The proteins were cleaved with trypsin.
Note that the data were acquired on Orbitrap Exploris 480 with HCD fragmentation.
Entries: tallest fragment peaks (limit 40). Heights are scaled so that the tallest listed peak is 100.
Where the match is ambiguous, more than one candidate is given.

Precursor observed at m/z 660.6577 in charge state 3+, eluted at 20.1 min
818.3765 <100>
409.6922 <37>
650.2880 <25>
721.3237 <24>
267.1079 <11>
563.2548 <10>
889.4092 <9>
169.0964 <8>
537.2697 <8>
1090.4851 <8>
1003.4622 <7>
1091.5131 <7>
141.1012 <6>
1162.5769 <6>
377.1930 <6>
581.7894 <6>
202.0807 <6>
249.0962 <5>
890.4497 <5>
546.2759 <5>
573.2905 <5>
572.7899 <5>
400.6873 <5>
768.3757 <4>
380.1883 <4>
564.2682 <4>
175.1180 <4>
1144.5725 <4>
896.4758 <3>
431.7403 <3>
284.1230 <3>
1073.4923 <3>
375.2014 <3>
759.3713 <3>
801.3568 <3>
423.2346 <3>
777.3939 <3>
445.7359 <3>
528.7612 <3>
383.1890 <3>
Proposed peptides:
1. EHKPGEVLSNAPAGSEMAR - firm, 99%
PTMs: none; Formula: C82H134N26O29S; Precursor error: -0.9 ppm; Backbone bonds with an ion: 10 of 18; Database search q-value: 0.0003; Measured neutral mass: 1978.951 Da; Order not shown by the fragments: E1-H2, K3-V7, G14-E16, M17-A18
Identified fragments:
- y(8), 818.3765
- y(8)²⁺, 409.6922
- y(6), 650.2880
- y(7), 721.3237
- b(2), 267.1079
- y(9), 889.4092
- internal-AP, 169.0964
- b(10)-H2O²⁺, 537.2697
- y(11), 1090.4851
- y(10), 1003.4622
- internal-AP-CO, 141.1012
- b(11), 1162.5769
- y(3), 377.1930
- b(11)²⁺, 581.7894
- internal-SN, 202.0807
- b(2)-H2O, 249.0962
- b(10)²⁺, 546.2759
- b(11)-H2O²⁺+i, 573.2905
- b(11)-H2O²⁺, 572.7899
- y(8)-H2O²⁺, 400.6873
- b(7)-H2O²⁺, 380.1883
- y(1), 175.1180
- b(11)-H2O, 1144.5725
- internal-PGE, 284.1230
- b(7)-H2O, 759.3713
- y(8)-NH3, 801.3568
- b(7), 777.3939
- b(8)²⁺, 445.7359
- internal-PGEV, 383.1890